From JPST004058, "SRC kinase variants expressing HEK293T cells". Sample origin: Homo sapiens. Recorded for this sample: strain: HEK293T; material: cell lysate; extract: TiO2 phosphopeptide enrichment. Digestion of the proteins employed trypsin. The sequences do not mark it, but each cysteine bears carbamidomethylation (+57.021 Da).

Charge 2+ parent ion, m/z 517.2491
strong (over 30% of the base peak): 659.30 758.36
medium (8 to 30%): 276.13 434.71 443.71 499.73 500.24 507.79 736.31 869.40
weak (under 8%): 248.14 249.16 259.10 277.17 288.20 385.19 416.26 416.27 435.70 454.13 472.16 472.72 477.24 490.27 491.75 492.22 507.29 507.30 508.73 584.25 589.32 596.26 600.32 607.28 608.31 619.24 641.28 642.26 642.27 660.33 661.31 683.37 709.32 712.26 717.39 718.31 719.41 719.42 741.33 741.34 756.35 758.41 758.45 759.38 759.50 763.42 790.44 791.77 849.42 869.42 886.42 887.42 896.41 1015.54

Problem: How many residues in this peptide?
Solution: The peptide is 7 residues long.

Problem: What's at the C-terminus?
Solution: Arginine (R).

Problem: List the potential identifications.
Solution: FQVY[+79.9663]QLR
Reliability: 99%

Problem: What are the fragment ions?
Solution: 288.20 -> y2, 416.26 -> y3, 659.30 -> y4, 758.36 -> y5, 886.42 -> y6, 443.71 -> y6 2+, 276.13 -> b2, 642.27 -> y4-NH3, 741.34 -> y5-NH3, 869.40 -> y6-NH3, 259.10 -> b2-NH3, 248.14 -> a2, 508.73 -> prec-NH3 2+, 584.25 -> VY[+79.9663]QL internal

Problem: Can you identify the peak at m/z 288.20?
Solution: The ion y2 accounts for m/z 288.20: the last 2 residues (LR), charge 1+.

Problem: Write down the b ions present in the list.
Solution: b2.

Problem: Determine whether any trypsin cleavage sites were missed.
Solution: No missed sites.

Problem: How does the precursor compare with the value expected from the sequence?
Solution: The deviation from the calculated m/z of 517.2470 is +4.1 ppm.